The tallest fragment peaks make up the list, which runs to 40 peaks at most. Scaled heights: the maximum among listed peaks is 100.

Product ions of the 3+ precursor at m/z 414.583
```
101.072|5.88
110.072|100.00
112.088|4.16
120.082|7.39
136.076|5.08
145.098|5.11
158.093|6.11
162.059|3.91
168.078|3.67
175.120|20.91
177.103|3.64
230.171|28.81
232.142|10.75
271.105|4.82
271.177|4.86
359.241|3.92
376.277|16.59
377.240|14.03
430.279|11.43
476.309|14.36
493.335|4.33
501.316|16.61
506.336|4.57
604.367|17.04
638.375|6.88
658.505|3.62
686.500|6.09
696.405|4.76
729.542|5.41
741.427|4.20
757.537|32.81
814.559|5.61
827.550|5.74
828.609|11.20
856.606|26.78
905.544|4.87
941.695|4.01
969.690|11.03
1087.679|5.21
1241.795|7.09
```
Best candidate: [TMT6plex]-FVQHAAALR (secure)
Modified residues: a TMT 6/10/11-plex tag on the N-terminus | Precursor neutral mass: 1240.727 Da | Termini: one end was not made by the enzyme | Residues whose order the peaks leave open: A7-L8
Peaks accounted for: 101.072 -> imm(Q), 110.072 -> imm(H), 112.088 -> imm(R-NH3), 120.082 -> imm(F), 158.093 -> y_1-NH3, 175.120 -> y_1, 230.171 -> intact tag, 271.177 -> y_2-NH3, 359.241 -> y_3, 377.240 -> b_1, 430.279 -> y_4, 476.309 -> b_2, 501.316 -> y_5, 604.367 -> b_3, 638.375 -> y_6, 741.427 -> b_4

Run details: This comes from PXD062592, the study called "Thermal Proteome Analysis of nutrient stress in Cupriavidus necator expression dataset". Taxonomy: Cupriavidus necator H16. Experimental condition: strain: H16; material: cells. Cleavage enzyme: trypsin. MS/MS acquired on Q Exactive. Peaks come from MaxQuant's processed lists, in which most multiply charged fragments are given as 1+.